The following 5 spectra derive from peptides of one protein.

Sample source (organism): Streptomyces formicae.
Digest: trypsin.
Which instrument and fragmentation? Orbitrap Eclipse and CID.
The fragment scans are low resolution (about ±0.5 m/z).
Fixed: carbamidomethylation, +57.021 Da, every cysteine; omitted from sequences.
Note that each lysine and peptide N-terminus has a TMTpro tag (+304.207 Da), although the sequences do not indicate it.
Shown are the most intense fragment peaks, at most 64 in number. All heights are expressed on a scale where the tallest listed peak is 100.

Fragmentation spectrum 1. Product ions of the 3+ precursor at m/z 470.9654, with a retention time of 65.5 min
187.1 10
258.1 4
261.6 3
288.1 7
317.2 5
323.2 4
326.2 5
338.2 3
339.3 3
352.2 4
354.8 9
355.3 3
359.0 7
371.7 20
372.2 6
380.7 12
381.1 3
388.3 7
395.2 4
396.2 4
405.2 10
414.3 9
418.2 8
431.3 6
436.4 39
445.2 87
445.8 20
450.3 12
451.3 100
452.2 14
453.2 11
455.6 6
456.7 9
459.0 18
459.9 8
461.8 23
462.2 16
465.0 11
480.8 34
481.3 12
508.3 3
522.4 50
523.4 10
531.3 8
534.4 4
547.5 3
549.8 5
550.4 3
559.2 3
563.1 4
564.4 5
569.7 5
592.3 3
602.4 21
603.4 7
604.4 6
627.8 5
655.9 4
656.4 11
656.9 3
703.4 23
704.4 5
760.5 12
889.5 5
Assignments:
451.3,y(1)
522.4,y(2)
354.8,y(4)^2
405.2,y(5)^2
418.2,b(1)
531.3,b(2)
602.4,b(3)
703.4,b(4)
352.2,b(4)^2
760.5,b(5)
380.7,b(5)^2
889.5,b(6)
445.2,b(6)^2
480.8,b(7)^2
371.7,b(5)-H2O^2
436.4,b(6)-H2O^2
465.0,parent-H2O^3
452.2,y(1) M+1
523.4,y(2) M+1
603.4,b(3) M+1
704.4,b(4) M+1
Putative peptide: LLATGEAK
P(correct): 0.99

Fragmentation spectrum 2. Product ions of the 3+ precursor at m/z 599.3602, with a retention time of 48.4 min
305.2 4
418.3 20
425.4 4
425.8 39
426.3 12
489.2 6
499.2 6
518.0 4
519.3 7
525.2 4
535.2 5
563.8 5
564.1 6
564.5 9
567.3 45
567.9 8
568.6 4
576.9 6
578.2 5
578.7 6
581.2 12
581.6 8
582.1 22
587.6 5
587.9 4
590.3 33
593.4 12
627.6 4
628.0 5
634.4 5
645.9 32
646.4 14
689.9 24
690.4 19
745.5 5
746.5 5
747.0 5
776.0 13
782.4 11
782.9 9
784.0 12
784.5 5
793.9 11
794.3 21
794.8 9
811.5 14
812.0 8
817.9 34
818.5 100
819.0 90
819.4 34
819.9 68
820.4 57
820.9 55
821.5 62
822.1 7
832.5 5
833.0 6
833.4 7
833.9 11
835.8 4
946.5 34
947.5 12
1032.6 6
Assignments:
634.4,y(6)
425.4,y(8)^2
946.5,y(9)
689.9,y(10)^2
418.3,b(1)
518.0,b(4)^2
582.1,b(5)^2
645.9,b(7)^2
776.0,b(9)^2
811.5,b(10)^2
489.2,y(4)-NH3
593.4,parent-H2O^3
947.5,y(9) M+1
Putative peptide: IKPSQGAPYAR
P(correct): 0.99

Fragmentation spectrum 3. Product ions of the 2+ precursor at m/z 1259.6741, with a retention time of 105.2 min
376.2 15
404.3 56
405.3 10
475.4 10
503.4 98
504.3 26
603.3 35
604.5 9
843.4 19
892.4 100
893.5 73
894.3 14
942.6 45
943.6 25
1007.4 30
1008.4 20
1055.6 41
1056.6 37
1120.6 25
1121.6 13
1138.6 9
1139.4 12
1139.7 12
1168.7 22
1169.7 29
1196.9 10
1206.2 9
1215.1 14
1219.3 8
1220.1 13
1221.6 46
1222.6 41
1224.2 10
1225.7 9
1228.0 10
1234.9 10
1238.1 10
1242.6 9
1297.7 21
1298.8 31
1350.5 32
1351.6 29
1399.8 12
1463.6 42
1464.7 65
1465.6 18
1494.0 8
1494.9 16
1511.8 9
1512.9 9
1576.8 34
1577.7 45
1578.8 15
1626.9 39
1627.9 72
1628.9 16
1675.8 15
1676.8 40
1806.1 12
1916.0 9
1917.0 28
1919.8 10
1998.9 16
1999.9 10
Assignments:
603.3,y(4)
892.4,y(7)
1007.4,y(8)
1120.6,y(9)
1221.6,y(10)
1350.5,y(11)
1463.6,y(12)
1576.8,y(13)
1675.8,y(14)
404.3,b(1)
503.4,b(2)
843.4,b(5)
942.6,b(6)
1055.6,b(7)
1168.7,b(8)
1297.7,b(9)
1511.8,b(11)
1626.9,b(12)
1916.0,b(15)
1998.9,y(17)-NH3
1494.0,b(11)-H2O
1494.9,b(11)-NH3
376.2,a(1)
475.4,a(2)
405.3,b(1) M+1
504.3,b(2) M+1
604.5,y(4) M+1
893.5,y(7) M+1
943.6,b(6) M+1
1008.4,y(8) M+1
1121.6,y(9) M+1
1222.6,y(10) M+1
1351.6,y(11) M+1
1512.9,b(11) M+1
1999.9,y(17)-NH3 M+1
Putative peptide: VVPNEVILETIDSSDEWIR
P(correct): 0.99

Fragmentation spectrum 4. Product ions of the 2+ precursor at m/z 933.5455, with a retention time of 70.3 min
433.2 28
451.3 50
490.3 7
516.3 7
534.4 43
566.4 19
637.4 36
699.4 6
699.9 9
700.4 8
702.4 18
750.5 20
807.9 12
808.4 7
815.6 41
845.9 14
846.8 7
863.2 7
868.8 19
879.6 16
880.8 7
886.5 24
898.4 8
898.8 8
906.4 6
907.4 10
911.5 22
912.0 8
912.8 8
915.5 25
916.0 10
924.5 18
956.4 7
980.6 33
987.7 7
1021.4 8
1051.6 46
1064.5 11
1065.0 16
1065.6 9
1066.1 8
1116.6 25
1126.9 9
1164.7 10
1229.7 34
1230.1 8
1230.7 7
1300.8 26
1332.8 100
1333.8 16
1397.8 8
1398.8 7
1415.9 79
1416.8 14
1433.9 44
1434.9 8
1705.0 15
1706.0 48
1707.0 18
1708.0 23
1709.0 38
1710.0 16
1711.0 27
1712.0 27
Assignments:
451.3,y(1)
566.4,y(2)
637.4,y(3)
750.5,y(4)
879.6,y(5)
980.6,y(6)
1051.6,y(7)
1164.7,y(8)
1332.8,y(10)
1433.9,y(11)
433.2,b(1)
534.4,b(2)
702.4,b(4)
815.6,b(5)
886.5,b(6)
987.7,b(7)
1116.6,b(8)
1229.7,b(9)
1300.8,b(10)
1415.9,b(11)
516.3,b(2)-H2O
1397.8,b(11)-H2O
924.5,parent-H2O^2
880.8,y(5) M+1
1333.8,y(10) M+1
1434.9,y(11) M+1
Putative peptide: QTPAIATEIADK
P(correct): 0.99

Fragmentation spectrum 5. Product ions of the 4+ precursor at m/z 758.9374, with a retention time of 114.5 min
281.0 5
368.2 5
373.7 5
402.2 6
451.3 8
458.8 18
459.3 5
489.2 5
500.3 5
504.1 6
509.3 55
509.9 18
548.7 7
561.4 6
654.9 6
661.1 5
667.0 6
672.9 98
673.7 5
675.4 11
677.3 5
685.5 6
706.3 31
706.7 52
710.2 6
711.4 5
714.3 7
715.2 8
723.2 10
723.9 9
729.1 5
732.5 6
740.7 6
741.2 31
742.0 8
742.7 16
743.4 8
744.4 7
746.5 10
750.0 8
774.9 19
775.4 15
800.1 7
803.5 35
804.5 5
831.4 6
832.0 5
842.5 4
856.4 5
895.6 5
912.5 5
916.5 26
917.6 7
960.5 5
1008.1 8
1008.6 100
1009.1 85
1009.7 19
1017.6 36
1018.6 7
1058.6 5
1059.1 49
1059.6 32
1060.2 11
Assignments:
451.3,y(1)
368.2,y(3)^2
774.9,y(12)^2
831.4,y(13)^2
895.6,y(14)^2
1008.6,y(16)^2
672.9,y(16)^3
1059.1,y(17)^2
706.7,y(17)^3
675.4,b(4)
746.5,b(5)
803.5,b(6)
916.5,b(7)
458.8,b(7)^2
1017.6,b(8)
509.3,b(8)^2
742.7,b(12)^2
917.6,b(7) M+1
1018.6,b(8) M+1
Putative peptide: AIADAGITPEQIGAVIVSTVSHFK
P(correct): 0.99

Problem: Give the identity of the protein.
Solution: Beta-ketoacyl-[acyl-carrier-protein] synthase III (fabH, A0A291Q7T2).

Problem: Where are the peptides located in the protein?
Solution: IKPSQGAPYAR (4-14), VVPNEVILETIDSSDEWIR (26-44), AIADAGITPEQIGAVIVSTVSHFK (72-95), QTPAIATEIADK (96-107), LLATGEAK (302-309).

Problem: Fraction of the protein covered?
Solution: 22% (74 of 333 residues).